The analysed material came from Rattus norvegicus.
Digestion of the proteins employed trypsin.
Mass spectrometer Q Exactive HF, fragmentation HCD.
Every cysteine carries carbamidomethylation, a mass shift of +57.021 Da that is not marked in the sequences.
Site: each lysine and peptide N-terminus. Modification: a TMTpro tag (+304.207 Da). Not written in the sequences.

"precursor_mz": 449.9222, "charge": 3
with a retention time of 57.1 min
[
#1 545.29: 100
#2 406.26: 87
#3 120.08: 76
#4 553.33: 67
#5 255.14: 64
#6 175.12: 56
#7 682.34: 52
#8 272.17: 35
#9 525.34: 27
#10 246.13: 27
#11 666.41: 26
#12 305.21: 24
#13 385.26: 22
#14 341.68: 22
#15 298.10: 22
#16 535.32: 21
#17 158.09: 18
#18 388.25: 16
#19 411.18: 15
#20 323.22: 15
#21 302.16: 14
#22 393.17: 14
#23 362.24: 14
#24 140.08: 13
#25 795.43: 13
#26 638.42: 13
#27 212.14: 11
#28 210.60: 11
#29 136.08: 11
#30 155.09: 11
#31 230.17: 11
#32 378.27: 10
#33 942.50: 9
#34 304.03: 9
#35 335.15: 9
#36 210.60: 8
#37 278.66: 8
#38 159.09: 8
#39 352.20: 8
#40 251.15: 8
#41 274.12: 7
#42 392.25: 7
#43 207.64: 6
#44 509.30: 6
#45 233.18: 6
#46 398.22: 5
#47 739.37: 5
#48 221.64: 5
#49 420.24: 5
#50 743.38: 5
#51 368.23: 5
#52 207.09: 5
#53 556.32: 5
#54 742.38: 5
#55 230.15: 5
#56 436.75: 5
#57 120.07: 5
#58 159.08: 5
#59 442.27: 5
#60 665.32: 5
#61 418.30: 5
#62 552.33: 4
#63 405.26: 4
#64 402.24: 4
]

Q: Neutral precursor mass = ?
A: 1346.745 Da. Working: subtract the proton mass 1.00728 from the m/z, then multiply by 3.

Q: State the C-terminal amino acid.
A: It is arginine (R).

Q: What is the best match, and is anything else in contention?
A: TFLHCLPR
Probability: 99%

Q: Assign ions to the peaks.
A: imm(F) (120.08), y(1)-NH3 (158.09), y(1) (175.12), internal-CL-CO (246.13), internal-LH (251.15), y(2)-NH3 (255.14), y(2) (272.17), internal-CL (274.12), internal-HC (298.10), whole tag (305.21), y(5)++ (341.68), y(3)-NH3 (368.23), a(1) (378.27), y(3) (385.26), y(6)++ (398.22), b(4)++ (402.24), b(1) (406.26), internal-LHC (411.18), a(2) (525.34), b(2)-H2O (535.32), y(4) (545.29), b(2) (553.33), a(3) (638.42), y(5)-NH3 (665.32), b(3) (666.41), y(5) (682.34), y(6) (795.43), y(7) (942.50)

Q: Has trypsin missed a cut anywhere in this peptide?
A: It has none.

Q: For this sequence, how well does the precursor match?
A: Theoretical m/z 449.9224; mass error -0.4 ppm.